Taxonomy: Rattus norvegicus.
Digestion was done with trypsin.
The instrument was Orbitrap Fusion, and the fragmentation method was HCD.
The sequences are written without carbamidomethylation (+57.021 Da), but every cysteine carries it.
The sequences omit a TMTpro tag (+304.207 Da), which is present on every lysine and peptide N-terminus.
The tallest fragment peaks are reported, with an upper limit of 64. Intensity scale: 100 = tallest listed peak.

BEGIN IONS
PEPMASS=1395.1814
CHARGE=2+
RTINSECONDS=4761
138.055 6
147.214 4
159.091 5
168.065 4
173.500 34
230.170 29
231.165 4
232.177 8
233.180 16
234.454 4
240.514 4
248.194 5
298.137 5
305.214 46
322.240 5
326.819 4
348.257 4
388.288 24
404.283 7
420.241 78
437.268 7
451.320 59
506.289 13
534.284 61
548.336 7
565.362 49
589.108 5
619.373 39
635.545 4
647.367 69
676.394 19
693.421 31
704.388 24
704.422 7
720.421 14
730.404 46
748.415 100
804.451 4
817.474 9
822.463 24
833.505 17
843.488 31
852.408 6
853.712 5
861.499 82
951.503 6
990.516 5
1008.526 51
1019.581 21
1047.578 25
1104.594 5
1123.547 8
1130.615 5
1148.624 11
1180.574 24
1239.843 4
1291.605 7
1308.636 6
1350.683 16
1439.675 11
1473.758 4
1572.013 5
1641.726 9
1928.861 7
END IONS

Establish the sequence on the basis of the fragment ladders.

A precursor at m/z 1395.1814 with charge 2+ means a neutral mass of 2788.348 Da.

From the C-terminus, the y series, with water plus one proton (19.018) as its origin:
y1 451.320: +432.302 = K(+304.21)
y2 565.362: +114.042 = N
y3 693.421: +128.059 = Q
y4 822.463: +129.042 = E
y5 951.503: +129.040 = E
y6 1008.526: +57.023 = G
y7 1123.547: +115.021 = D
y8 1180.574: +57.027 = G
y9 1308.636: +128.062 = Q
y10 1439.675: +131.039 = M
y12 1641.726: +202.051 = possibly D + S
y14 1928.861: +287.135 = possibly M + R, or T + W
MH+ - last y ion: 860.49 = an unresolved gap

b series (read from the N-terminus; start 1.007, a proton):
b1 420.241: +419.234 = D with the terminal +304.21
b2 534.284: +114.043 = N
b3 647.367: +113.083 = L/I
b4 748.415: +101.048 = T
b5 861.499: +113.084 = L/I
b6 1047.578: +186.079 = W
b7 1148.624: +101.046 = T
b9 1350.683: +202.059 = possibly A + M, or D + S

Putting the steps together: DNLTLWT<202.059>MQGDGEEQNK. This is not a full sequence. Each L may be isoleucine.

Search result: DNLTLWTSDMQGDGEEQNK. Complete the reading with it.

The gap of 202.059 is SD, calculated 202.059.
The peptide's calculated mass is 2788.347 Da.

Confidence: 99%
Annotation: 159.09 [imm. W] | 305.21 [cleaved tag] | 420.24 [b1] | 451.32 [y1] | 506.29 [a2] | 534.28 [b2] | 548.34 [y2-NH3] | 565.36 [y2] | 619.37 [a3] | 647.37 [b3] | 676.39 [y3-NH3] | 693.42 [y3] | 720.42 [a4] | 730.40 [b4-H2O] | 748.42 [b4] | 804.45 [y4-H2O] | 822.46 [y4] | 833.51 [a5] | 843.49 [b5-H2O] | 861.50 [b5] | 951.50 [y5] | 990.52 [y6-H2O] | 1008.53 [y6] | 1019.58 [a6] | 1047.58 [b6] | 1123.55 [y7] | 1130.62 [b7-H2O] | 1148.62 [b7] | 1180.57 [y8] | 1291.61 [y9-NH3] | 1308.64 [y9] | 1350.68 [b9] | 1439.68 [y10] | 1641.73 [y12] | 1928.86 [y14]